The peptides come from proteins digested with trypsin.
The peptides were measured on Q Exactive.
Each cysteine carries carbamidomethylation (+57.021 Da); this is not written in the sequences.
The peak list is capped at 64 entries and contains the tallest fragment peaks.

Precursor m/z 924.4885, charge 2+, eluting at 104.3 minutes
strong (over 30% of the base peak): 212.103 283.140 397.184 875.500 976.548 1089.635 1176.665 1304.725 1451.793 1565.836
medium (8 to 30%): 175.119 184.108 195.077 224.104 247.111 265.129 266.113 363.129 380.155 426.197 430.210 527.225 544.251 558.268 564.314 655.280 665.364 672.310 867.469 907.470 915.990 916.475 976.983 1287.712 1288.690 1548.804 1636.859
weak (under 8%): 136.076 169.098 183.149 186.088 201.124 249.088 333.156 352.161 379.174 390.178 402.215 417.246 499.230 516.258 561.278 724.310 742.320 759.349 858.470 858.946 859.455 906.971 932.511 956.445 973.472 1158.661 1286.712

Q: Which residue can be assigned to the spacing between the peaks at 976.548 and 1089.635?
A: A gap of 113.087 fits leucine or isoleucine (L/I), residue mass 113.084.

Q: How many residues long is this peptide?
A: The peptide has 16 residues.

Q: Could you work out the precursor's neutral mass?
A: 1846.962 Da, from (m/z − 1.00728) × 2.

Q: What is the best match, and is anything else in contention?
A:
1. NSANFQPLTPITFLER (prob. 95%)

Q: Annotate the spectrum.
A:
875.500: y7
976.548: y8
1089.635: y9
175.119: y1
665.364: y5
867.469: y15²⁺
564.314: y4
859.455: y15-NH3²⁺ isotope
742.320: b7-NH3
759.349: b7
417.246: y3
956.445: b9-NH3
858.946: y15-NH3²⁺
973.472: b9
333.156: int ANF
858.470: y7-NH3
390.178: int NFQ

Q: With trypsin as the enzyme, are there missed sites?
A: None were missed.

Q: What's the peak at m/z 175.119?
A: m/z 175.119 is labelled y1, which refers to the last residue (R), charge 1+.

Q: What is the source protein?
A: 3-methylmercaptopropionyl-CoA ligase (EHO51_08665, A0A3G8M4E7, Methylocystis rosea), residues 13 to 28.

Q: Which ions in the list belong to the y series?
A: y1, y3, y4, y5, y7, y8, y9 and y15.